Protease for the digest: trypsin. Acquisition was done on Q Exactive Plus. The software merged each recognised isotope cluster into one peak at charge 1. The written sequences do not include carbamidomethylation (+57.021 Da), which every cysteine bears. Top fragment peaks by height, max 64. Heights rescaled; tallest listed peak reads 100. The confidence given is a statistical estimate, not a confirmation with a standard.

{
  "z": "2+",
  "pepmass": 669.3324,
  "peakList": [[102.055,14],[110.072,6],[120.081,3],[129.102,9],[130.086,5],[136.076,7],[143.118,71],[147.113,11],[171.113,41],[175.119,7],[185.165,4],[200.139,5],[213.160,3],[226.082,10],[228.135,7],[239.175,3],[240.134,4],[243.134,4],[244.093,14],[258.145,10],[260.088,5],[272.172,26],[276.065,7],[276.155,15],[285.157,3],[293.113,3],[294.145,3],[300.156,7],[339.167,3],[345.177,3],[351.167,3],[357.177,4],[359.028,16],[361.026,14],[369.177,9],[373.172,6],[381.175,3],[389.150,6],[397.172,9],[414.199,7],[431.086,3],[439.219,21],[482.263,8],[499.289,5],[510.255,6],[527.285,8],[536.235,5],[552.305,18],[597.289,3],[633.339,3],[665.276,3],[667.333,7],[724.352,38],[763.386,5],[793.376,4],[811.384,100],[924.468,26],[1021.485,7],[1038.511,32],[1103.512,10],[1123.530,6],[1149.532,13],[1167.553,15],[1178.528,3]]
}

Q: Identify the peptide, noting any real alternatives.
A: GLENLSGDLYEK, 99%

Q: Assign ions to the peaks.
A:
mz,ion
147.113,y(1) +K
276.155,y(2) +E
439.219,y(3) +Y
552.305,y(4) +L
667.333,y(5) +D
724.352,y(6) +G
811.384,y(7) +S
924.468,y(8) +L
1038.511,y(9) +N
1167.553,y(10) +E
171.113,b(2) +GL
300.156,b(3) +E
414.199,b(4) +N
527.285,b(5) +L
129.102,y(1)-H2O
130.086,y(1)-NH3
258.145,y(2)-H2O
793.376,y(7)-H2O
1021.485,y(9)-NH3
397.172,b(4)-NH3
510.255,b(5)-NH3
597.289,b(6)-NH3
143.118,a(2)
499.289,a(5)
200.139,internal-NL-CO
226.082,internal-EN-H2O
228.135,internal-NL
243.134,internal-LE
244.093,internal-EN
260.088,internal-SGD
293.113,internal-YE
339.167,internal-LEN-H2O
357.177,internal-LEN
373.172,internal-LSGD
102.055,Imm-E
136.076,Imm-Y

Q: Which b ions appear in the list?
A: b2, b3, b4 and b5.

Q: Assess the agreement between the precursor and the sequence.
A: -0.6 ppm, based on a calculated m/z of 669.3328.

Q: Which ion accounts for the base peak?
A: Identity of m/z 811.384: y(7) - the last 7 residues (SGDLYEK), charge 1+.